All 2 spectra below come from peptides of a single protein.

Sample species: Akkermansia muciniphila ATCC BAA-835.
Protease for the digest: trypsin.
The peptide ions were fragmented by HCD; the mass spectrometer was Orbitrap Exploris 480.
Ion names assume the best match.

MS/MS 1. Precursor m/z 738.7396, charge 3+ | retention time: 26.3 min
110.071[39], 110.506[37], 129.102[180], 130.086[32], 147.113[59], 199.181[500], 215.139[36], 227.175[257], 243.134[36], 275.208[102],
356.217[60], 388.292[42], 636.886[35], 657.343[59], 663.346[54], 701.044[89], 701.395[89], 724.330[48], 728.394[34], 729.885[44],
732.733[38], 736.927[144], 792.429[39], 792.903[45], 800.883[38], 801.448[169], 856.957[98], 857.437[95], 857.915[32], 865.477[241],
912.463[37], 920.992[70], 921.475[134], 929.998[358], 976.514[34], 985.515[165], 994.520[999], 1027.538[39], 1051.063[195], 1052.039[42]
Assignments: 147.113: y_1 +K | 275.208: y_2 +K | 388.292: y_3 +I | 636.886: y_11^2 | 736.927: y_13^2 +AE | 801.448: y_14^2 +E | 865.477: y_15^2 +Q | 929.998: y_16^2 +E | 994.520: y_17^2 +E | 663.346: y_17^3 | 1051.063: y_18^2 +L | 701.044: y_18^3 | 227.175: b_2 +LL | 356.217: b_3 +E | 792.903: b_14^2 | 129.102: y_1-H2O | 130.086: y_1-NH3 | 856.957: y_15-NH3^2 | 920.992: y_16-H2O^2 | 985.515: y_17-H2O^2 | 199.181: a_2 | 732.733: prec-H2O^3 | 215.139: int LE-CO | 243.134: int LE
Shortlist:
#1 LLEEQEAEASRKAEEIIKK [confident, 99%]

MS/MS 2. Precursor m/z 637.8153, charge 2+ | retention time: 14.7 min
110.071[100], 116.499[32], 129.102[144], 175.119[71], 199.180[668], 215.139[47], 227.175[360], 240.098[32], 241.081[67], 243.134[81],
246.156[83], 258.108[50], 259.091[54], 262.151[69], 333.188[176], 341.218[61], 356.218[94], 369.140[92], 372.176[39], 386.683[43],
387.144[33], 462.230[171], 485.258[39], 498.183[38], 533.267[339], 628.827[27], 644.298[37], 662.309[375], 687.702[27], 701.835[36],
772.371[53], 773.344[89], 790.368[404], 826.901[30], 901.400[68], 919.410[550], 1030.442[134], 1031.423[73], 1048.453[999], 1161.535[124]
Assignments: 175.119: y_1 +R | 262.151: y_2 +S | 333.188: y_3 +A | 462.230: y_4 +E | 533.267: y_5 +A | 662.309: y_6 +E | 790.368: y_7 +Q | 919.410: y_8 +E | 1048.453: y_9 +E | 1161.535: y_10 +L | 227.175: b_2 +LL | 356.218: b_3 +E | 485.258: b_4 +E | 644.298: y_6-H2O | 773.344: y_7-NH3 | 386.683: y_7-H2O^2 | 901.400: y_8-H2O | 1030.442: y_9-H2O | 1031.423: y_9-NH3 | 199.180: a_2 | 215.139: int LE-CO | 240.098: int EQ-H2O | 241.081: int EE-H2O | 243.134: int LE | 258.108: int EQ | 259.091: int EE | 372.176: int LEE
Shortlist:
#1 LLEEQEAEASR [confident, 99%]

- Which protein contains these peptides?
  ATP synthase subunit b (atpF, B2UNX8).

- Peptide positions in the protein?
  LLEEQEAEASR (103-113), LLEEQEAEASRKAEEIIKK (103-121).

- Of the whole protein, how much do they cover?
  19 of 175 amino acid residues (11%).